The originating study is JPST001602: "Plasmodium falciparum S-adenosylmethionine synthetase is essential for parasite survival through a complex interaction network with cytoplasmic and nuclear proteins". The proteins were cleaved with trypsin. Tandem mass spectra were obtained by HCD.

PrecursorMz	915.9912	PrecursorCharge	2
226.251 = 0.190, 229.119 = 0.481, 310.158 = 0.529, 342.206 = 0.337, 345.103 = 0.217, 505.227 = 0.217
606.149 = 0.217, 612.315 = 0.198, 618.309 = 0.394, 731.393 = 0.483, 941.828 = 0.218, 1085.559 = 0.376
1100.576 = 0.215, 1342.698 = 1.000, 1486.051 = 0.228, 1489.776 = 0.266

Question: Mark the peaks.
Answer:
mz,ion
505.227,y4
618.309,y5
731.393,y6
1085.559,y7
1342.698,y10
1489.776,y11
229.119,b2
342.206,b3
1100.576,b8
612.315,internal GSLK(+226.08)

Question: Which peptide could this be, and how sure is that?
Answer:
1) IDIFGSLK(+226.08)ILDENK, 90%

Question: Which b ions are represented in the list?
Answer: b2, b3 and b8.